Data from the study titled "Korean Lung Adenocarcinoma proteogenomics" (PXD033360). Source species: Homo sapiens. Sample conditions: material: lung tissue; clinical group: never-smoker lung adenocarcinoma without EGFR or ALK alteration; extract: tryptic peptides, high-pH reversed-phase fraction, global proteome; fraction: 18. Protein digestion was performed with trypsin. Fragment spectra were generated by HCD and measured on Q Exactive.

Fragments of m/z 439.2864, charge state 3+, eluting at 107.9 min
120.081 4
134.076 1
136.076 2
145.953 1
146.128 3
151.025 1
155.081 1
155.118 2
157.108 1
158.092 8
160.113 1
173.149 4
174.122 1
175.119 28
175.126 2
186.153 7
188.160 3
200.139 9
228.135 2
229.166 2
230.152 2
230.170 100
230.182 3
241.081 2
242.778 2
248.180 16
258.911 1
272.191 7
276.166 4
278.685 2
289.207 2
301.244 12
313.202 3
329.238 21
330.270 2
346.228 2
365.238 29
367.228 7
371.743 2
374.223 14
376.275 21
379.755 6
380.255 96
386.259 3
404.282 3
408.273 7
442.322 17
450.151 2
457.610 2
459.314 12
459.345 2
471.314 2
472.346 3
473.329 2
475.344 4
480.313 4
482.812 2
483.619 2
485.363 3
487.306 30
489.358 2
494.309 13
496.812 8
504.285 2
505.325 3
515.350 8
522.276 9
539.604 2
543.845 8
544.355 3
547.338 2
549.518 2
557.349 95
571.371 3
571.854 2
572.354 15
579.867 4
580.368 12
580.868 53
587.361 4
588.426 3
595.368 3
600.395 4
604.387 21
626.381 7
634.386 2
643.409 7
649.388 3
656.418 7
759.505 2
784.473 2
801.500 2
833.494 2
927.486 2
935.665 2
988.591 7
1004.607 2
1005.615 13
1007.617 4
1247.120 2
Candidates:
1. [+229.1629]-VLDVQK[+229.1629]R [strong]
Mods: a TMT 6/10/11-plex tag on the N-terminus and a TMT 6/10/11-plex tag on K6; Molecular formula: C53[13C]8H108N14[15N]2O15; Monoisotopic mass: 1314.8389 Da; Precursor error: -1.2 ppm; Explained intensity: 48%; Cleavages seen: 6 of 6; Order taken from the database: none
Peaks accounted for: {"175.12": "y1", "759.51": "y4", "380.26": "y4^2+", "494.31": "y6^2+", "329.24": "b1", "442.32": "b2", "557.35": "b3", "656.42": "b4", "784.47": "b5", "571.37": "b6^2+", "157.11": "y1-18", "158.09": "y1-17", "515.35": "y2-17", "643.41": "y3-17", "371.74": "y4-17^2+", "301.24": "a1", "230.17": "tag ion"}